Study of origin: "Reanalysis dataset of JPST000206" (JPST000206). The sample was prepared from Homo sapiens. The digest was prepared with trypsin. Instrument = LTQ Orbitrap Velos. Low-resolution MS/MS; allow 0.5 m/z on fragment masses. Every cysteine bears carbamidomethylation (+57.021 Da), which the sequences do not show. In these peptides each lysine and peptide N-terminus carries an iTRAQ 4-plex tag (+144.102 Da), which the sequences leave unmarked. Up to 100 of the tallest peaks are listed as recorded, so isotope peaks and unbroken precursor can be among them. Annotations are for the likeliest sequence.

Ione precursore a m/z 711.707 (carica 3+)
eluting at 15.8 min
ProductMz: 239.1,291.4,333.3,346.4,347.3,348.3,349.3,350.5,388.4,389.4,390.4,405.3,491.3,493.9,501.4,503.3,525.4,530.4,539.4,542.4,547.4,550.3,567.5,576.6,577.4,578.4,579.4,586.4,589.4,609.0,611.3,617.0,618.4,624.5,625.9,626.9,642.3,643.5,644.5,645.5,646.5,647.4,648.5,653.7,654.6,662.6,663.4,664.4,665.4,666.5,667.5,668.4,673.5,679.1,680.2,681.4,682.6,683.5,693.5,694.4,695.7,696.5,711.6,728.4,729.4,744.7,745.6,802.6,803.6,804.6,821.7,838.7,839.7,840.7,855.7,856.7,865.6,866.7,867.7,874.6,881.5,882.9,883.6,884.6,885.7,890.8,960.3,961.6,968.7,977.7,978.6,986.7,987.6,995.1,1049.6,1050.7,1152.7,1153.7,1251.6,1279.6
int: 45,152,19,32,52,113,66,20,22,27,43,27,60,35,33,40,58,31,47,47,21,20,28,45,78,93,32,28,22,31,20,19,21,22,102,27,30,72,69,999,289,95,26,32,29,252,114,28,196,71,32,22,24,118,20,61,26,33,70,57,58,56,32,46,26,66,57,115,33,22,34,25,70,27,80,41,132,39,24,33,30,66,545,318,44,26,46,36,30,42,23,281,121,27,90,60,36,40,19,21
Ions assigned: 291.4 -> y1, 389.4 -> a1, 390.4 -> y2, 493.9 -> y8^2+, 525.4 -> b7-98^2+, 578.4 -> y4, 579.4 -> y4 13C, 625.9 -> y10^2+, 645.5 -> b3, 646.5 -> b3 13C, 665.4 -> y5, 679.1 -> precursor-98^3+, 802.6 -> y6 or y13^2+, 855.7 -> a5, 865.6 -> b5-18, 883.6 -> b5, 884.6 -> b5 13C, 986.7 -> y8, 987.6 -> y8 13C, 1049.6 -> b7-98, 1050.7 -> b7-98 13C, 1152.7 -> y10-98, 1153.7 -> y9
Candidate peptides:
- KIDTHPS[Phospho]PSHSSTVK [99%]
Theoretical neutral mass: 2132.0993 Da; Share of listed intensity explained: 55%; Backbone bonds with an ion: 8 of 14; Protein match: THO complex subunit 2 (THOC2, Q8NI27); Taxon: Homo sapiens; Neutral mass: 2132.099 Da; Residues whose order the peaks leave open: K1-D3, T4-H5, P8-H10, S12-T13